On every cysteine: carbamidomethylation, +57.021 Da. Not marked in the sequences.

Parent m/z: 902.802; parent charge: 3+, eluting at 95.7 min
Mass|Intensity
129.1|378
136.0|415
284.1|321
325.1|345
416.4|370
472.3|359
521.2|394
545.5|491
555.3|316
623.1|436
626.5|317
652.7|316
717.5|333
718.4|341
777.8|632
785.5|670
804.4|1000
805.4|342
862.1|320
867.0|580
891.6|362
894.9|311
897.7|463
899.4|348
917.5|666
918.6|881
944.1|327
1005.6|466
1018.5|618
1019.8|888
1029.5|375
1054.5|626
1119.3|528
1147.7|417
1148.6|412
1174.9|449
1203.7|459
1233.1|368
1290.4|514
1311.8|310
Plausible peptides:
1. KDDLEALAQGLLEYETLSGDEIRK 99%
PTMs: none | Matched intensity: 35% | Bond coverage: 11 of 23 | Protein: ATP-dependent zinc metalloprotease FtsH (ftsH, A0A1S1P8X0) | Location: 572-595 | Observed mass: 2705.384 Da | Order not shown by the fragments: K1-D3, E5-L7, A8-Q9, G10-Y14, G19-D20, I22-K24
Peak identities: Y immonium 136.0, y3 416.4, b4 472.3, y4 545.5, y6 717.5, b7 785.5, y7 804.4, y7 iso1 805.4, y15++ 862.1, y8 917.5, y9 1018.5, y10 1147.7, y21++ 1174.9

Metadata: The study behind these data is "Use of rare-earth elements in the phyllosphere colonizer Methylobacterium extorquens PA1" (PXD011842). Biological source: Methylorubrum extorquens PA1. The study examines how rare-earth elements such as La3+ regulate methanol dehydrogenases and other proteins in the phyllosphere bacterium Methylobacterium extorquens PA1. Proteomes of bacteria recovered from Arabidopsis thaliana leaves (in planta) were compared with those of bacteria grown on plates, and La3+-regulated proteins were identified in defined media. Cells lysed in 8 M urea by sonication, reduced with TCEP, alkylated with iodoacetamide, trypsin-digested, C18-desalted; nanoLC on a 50 cm EASY-Spray C18 column, Orbitrap Fusion DDA top-speed with HCD and ion-trap MS2. Digestion of the proteins employed trypsin. The peptide ions were fragmented by HCD; the mass spectrometer was Orbitrap Fusion. Fragments were measured at unit resolution, so match them within 0.5 m/z.